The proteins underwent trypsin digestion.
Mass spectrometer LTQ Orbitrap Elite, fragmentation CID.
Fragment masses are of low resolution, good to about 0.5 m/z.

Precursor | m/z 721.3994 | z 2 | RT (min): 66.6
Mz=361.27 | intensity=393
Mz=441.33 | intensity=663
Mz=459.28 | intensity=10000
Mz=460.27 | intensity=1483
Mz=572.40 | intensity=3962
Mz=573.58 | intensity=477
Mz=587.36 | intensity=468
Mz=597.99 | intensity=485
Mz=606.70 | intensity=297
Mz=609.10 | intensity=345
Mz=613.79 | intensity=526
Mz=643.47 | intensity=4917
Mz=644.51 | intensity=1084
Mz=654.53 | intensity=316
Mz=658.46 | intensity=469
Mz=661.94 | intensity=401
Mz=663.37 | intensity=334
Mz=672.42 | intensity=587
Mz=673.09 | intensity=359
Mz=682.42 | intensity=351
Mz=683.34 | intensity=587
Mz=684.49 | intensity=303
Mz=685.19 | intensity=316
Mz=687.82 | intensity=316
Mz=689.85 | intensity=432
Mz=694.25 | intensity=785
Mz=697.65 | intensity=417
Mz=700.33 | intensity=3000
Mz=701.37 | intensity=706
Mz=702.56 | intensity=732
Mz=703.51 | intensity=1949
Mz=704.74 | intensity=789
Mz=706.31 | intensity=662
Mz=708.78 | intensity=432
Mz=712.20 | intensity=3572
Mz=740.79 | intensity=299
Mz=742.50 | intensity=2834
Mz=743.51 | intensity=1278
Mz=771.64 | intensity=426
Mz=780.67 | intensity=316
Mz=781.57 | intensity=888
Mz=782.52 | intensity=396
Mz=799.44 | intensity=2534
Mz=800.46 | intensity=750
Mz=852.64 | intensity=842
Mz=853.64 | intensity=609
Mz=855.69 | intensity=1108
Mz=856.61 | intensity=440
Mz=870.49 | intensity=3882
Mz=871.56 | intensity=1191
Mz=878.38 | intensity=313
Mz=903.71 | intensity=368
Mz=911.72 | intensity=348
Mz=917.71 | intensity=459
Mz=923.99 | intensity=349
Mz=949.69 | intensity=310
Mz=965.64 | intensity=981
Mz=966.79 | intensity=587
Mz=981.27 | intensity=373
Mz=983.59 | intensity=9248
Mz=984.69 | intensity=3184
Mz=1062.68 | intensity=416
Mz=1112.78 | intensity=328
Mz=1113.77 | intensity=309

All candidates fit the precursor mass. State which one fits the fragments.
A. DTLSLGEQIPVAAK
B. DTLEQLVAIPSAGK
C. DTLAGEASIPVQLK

The answer is DTLEQLVAIPSAGK, option B.

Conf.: firm, 99%
Annotation:
  459.28 y5 or b4
  983.59 y10
  643.47 y7
  572.40 y6
  870.49 b8
  712.20 prec-H2O++
  984.69 y10 13C
  700.33 b6
  742.50 y8
  799.44 b7
  743.51 y8 13C
  871.56 b8 13C
  855.69 y9
  644.51 y7 13C
  965.64 y10-H2O or b9-H2O
  781.57 b7-H2O
  852.64 b8-H2O
  800.46 b7 13C
  701.37 b6 13C
  683.34 b6-NH3
  672.42 a6
  573.58 y6 13C
  587.36 b5
  856.61 y9 13C
  1062.68 b10-H2O
  682.42 b6-H2O
  684.49 b6-NH3 13C